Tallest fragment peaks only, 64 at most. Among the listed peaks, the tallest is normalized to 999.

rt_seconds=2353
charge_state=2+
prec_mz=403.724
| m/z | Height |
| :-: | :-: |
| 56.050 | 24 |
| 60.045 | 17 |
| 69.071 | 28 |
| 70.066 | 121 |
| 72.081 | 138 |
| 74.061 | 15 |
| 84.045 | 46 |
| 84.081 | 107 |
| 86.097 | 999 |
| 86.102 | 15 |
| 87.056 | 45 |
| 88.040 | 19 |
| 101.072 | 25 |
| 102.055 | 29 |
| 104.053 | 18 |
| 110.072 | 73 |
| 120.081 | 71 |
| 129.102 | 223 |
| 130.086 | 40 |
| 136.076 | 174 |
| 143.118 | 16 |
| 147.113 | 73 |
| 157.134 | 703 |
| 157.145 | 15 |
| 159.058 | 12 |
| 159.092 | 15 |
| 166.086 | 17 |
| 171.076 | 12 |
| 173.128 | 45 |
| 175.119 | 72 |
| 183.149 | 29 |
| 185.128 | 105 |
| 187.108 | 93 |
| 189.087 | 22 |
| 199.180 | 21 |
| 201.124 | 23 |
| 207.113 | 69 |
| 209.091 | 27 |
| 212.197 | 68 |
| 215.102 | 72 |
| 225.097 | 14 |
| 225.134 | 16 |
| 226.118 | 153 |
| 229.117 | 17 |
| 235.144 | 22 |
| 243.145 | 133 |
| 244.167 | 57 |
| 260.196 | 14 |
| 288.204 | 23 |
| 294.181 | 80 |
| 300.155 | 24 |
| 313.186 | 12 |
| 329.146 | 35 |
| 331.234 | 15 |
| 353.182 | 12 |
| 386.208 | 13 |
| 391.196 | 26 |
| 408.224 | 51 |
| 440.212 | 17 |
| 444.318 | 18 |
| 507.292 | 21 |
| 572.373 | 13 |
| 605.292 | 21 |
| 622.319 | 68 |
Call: AIDVNKF
How sure: 65%
Peak labels: y1 (166.086), y2 (294.181), y3 (408.224), y4 (507.292), y5 (622.319), b2 (185.128), b3 (300.155), y3-NH3 (391.196), y5-NH3 (605.292), a2 (157.134), internal DV-CO (187.108), internal ID-CO (201.124), internal DV (215.102), internal ID (229.117), internal NK (243.145), internal DVN (329.146), imm. V (72.081), imm. K-NH3 (84.081), imm. L/I (86.097), imm. N (87.056), imm. D (88.040), imm. F (120.081)

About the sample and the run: The sample is from Fructobacillus tropaeoli. The sample: strain: CRL 2034; material: cell-free extract; medium: MRSf; time: 24 h growth; extract: size-exclusion chromatography selenium peak fraction, trypsin digest. The sample was digested using trypsin. The fragmentation method was HCD, and the measurements were made on Q Exactive HF.